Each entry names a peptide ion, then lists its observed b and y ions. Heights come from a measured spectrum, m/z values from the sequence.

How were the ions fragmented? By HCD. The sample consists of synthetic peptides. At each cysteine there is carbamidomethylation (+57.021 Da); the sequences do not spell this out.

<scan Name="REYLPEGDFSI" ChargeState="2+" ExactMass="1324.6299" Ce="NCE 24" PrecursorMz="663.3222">
<mass>132.102 219.134 286.151 330.179 366.202 394.701 423.211 449.214 480.725 481.229 538.251 554.259 562.298 597.775 659.351 667.293 764.346 788.394 845.415 877.430 960.442 1040.494 1107.510 1194.543</mass>
<abundance>13 57 1 2 8 3 1 6 16 6 4 18 100 42 3 1 51 21 7 3 67 1 58 18</abundance>
<assignment>"y1" "y2" "b2" "b5²⁺" "y3" "b6²⁺" "b7²⁺" "b3" "b8²⁺" "y4" "y5" "b9²⁺" "b4" "b10²⁺" "b5" "y6" "y7" "b6" "b7" "y8" "b8" "y9" "b9" "b10"</assignment>
</scan>

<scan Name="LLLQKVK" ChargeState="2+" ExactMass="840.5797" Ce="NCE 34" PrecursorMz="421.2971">
<mass>147.113 227.175 246.181 308.213 364.755 374.276 502.335 615.419 728.503</mass>
<abundance>33 43 9 8 12 27 26 100 31</abundance>
<assignment>"y1" "b2" "y2" "y5²⁺" "y6²⁺" "y3" "y4" "y5" "y6"</assignment>
</scan>

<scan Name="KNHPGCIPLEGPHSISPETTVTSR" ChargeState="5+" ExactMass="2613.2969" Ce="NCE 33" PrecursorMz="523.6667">
<mass>175.119 190.606 231.637 243.145 262.151 267.643 282.161 302.153 332.685 347.658 363.199 380.204 397.206 404.200 445.733 452.727 462.267 471.244 477.257 479.907 508.917 509.269 534.278 546.612 563.315 570.960 573.790 575.623 602.301 607.974 650.827 664.362 694.309 713.356 718.353 719.356 762.872 793.405 807.393 819.414 855.936 862.930 890.458 975.978 977.490 1146.572</mass>
<abundance>13 1 4 2 11 4 2 6 2 18 100 25 2 33 3 8 69 2 1 2 8 13 4 4 40 2 5 21 4 3 2 28 11 2 3 4 5 2 16 5 2 22 2 5 2 3</abundance>
<assignment>"y1" "b3²⁺" "y4²⁺" "b2" "y2" "b5²⁺" "y5²⁺" "b8³⁺" "y6²⁺" "b6²⁺" "y3" "b3" "y7²⁺" "b7²⁺" "y8²⁺" "b8²⁺" "y4" "y13³⁺" "b4" "b13³⁺" "b14³⁺" "b9²⁺" "b5" "b15³⁺" "y5" "y16³⁺" "b10²⁺" "b16³⁺" "b11²⁺" "b17³⁺" "b12²⁺" "y6" "b6" "y20³⁺" "b20³⁺" "b13²⁺" "b14²⁺" "y7" "b7" "b15²⁺" "y16²⁺" "b16²⁺" "y8" "b18²⁺" "y9" "b10"</assignment>
</scan>

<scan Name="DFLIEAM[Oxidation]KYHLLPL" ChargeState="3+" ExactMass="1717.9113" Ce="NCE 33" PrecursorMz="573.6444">
<mass>132.102 229.155 263.103 342.239 376.187 489.271 615.831 632.805 672.373 689.347 689.350 728.915 745.889 1101.613 1127.544 1230.655</mass>
<abundance>7 100 30 5 13 2 4 10 5 7 7 5 3 1 1 2</abundance>
<assignment>"y1" "y2" "b2" "y3" "b3" "b4" "y10²⁺" "b10²⁺" "y11²⁺" "b11²⁺" "b6" "y12²⁺" "b12²⁺" "y9" "b9" "y10"</assignment>
</scan>

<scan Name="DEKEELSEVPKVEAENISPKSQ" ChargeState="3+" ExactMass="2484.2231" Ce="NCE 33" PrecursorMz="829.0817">
<mass>147.076 234.108 245.077 362.203 373.172 416.190 459.256 502.214 546.288 631.257 659.372 665.354 692.354 713.880 744.341 756.875 763.415 773.415 792.394 831.373 856.915 871.452 902.458 913.936 927.994 960.416 973.495 992.515 1057.037 1059.484 1102.537 1201.606 1329.701 1426.754</mass>
<abundance>17 31 9 19 10 1 100 24 40 16 4 2 3 15 11 2 3 9 2 4 2 5 6 3 2 9 7 2 2 12 9 5 1 2</abundance>
<assignment>"y1" "y2" "b2" "y3" "b3" "b7²⁺" "y4" "b4" "y5" "b5" "y6" "y12²⁺" "b12²⁺" "y13²⁺" "b6" "b13²⁺" "y14²⁺" "y7" "b14²⁺" "b7" "b15²⁺" "y16²⁺" "y8" "b16²⁺" "y17²⁺" "b8" "y9" "y18²⁺" "y19²⁺" "b9" "y10" "y11" "y12" "y13"</assignment>
</scan>

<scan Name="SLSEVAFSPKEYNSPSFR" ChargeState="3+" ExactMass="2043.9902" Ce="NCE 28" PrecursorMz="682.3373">
<mass>175.119 201.123 253.640 288.155 409.219 417.198 506.272 516.266 564.278 587.304 593.304 612.804 656.320 707.347 729.854 765.373 814.907 870.410 879.428 922.944 979.486 999.453 1224.601 1311.633 1458.701 1529.738</mass>
<abundance>3 29 2 7 1 5 8 4 2 2 6 24 22 5 25 59 35 7 16 100 2 4 7 3 1 1</abundance>
<assignment>"y1" "b2" "y4²⁺" "b3" "y3" "b4" "y4" "b5" "y9²⁺" "b6" "y5" "y10²⁺" "y11²⁺" "y6" "y12²⁺" "y13²⁺" "y14²⁺" "y7" "y15²⁺" "y16²⁺" "y17²⁺" "y8" "y10" "y11" "y12" "y13"</assignment>
</scan>

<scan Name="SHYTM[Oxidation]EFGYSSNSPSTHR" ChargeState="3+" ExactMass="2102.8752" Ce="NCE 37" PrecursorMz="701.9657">
<mass>175.119 225.098 299.159 312.178 342.675 388.162 413.226 489.209 500.258 597.310 636.245 684.342 765.287 798.385 885.417 912.356 969.377 972.449 1132.440 1135.513 1192.534</mass>
<abundance>29 57 19 9 3 27 8 12 22 100 13 44 39 34 37 14 34 53 6 8 18</abundance>
<assignment>"y1" "b2" "y5²⁺" "y2" "y6²⁺" "b3" "y3" "b4" "y4" "y5" "b5" "y6" "b6" "y7" "y8" "b7" "b8" "y9" "b9" "y10" "y11"</assignment>
</scan>

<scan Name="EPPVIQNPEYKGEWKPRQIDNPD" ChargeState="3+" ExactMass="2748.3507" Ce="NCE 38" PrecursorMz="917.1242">
<mass>227.103 231.098 324.155 345.140 536.308 954.464 986.482 1043.503 1082.559 1164.074 1268.638 1397.681 1454.702 1582.797 1745.861</mass>
<abundance>62 100 5 4 5 79 14 5 24 6 19 9 40 13 9</abundance>
<assignment>"b2" "y2" "b3" "y3" "b5" "y8" "y16²⁺" "y17²⁺" "y9" "y19²⁺" "y10" "y11" "y12" "y13" "y14"</assignment>
</scan>

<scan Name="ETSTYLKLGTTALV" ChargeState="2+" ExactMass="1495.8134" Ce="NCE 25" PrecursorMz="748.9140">
<mass>118.086 231.098 231.170 302.207 318.130 403.255 419.177 504.303 561.324 582.241 598.314 633.832 674.408 690.374 695.325 802.503 823.420 915.587 936.504 993.525 1078.651 1094.573 1179.698 1195.620 1266.658 1379.742</mass>
<abundance>10 32 100 9 5 7 13 5 6 15 19 54 20 17 26 53 6 66 20 12 34 9 13 14 86 9</abundance>
<assignment>"y1" "b2" "y2" "y3" "b3" "y4" "b4" "y5" "y6" "b5" "b11²⁺" "b12²⁺" "y7" "b13²⁺" "b6" "y8" "b7" "y9" "b8" "b9" "y10" "b10" "y11" "b11" "b12" "b13"</assignment>
</scan>

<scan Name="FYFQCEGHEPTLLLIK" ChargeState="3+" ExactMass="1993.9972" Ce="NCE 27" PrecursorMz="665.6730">
<mass>147.113 260.197 311.139 373.281 399.278 458.207 486.365 532.329 535.213 560.840 586.266 599.449 599.735 625.361 698.785 700.497 705.376 755.327 769.406 797.549 811.869 842.940 924.472 924.953 926.592 1063.651 1120.672 1198.462 1249.715 1409.746</mass>
<abundance>4 5 23 2 1 2 1 1 1 2 1 1 2 2 1 1 16 1 13 10 1 100 19 21 3 1 2 1 1 1</abundance>
<assignment>"y1" "y2" "b2" "y3" "y7²⁺" "b3" "y4" "y9²⁺" "b8²⁺" "y10²⁺" "b4" "y5" "b9²⁺" "y11²⁺" "b11²⁺" "y6" "y12²⁺" "b12²⁺" "y13²⁺" "y7" "b13²⁺" "y14²⁺" "y15²⁺" "b15²⁺" "y8" "y9" "y10" "b9" "y11" "y12"</assignment>
</scan>